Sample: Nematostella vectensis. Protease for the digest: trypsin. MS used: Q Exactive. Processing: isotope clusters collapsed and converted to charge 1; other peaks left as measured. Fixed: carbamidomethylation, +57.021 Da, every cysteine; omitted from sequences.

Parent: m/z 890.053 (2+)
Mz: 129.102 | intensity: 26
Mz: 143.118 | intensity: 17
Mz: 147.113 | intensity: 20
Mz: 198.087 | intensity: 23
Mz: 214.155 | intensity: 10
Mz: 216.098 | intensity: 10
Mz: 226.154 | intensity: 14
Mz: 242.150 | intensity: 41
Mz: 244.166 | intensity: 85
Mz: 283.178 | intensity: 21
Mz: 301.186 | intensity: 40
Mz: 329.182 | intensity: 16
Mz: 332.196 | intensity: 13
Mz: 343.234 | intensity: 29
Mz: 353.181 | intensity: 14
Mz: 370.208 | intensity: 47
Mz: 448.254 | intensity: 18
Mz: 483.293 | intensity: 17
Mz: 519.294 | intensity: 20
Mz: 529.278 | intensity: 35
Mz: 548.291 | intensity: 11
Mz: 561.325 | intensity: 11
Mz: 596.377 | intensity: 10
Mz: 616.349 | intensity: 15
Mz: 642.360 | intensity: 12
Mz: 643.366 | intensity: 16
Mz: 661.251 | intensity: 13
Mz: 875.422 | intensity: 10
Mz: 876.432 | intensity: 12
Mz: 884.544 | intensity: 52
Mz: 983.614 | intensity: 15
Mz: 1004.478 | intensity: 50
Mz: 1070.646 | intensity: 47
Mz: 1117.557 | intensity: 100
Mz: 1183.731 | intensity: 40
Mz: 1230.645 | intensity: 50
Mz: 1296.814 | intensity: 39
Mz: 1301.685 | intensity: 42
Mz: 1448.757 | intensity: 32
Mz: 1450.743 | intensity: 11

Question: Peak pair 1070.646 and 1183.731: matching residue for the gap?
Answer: The two peaks differ by 113.085; this matches leucine or isoleucine (L/I), residue mass 113.084.

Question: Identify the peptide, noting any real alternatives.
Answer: {"LQQILLSVPLIVVDTK": "99%"}

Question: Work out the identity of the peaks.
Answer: 129.102 (y1-18); 147.113 (y1); 214.155 (a2); 242.150 (b2); 353.181 (b3-17); 370.208 (b3); 483.293 (b4); 561.325 (y5); 596.377 (b5); 884.544 (y8); 983.614 (y9); 1070.646 (y10); 1183.731 (y11); 1296.814 (y12)

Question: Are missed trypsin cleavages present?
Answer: There are none.

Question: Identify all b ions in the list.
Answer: b2, b3, b4 and b5.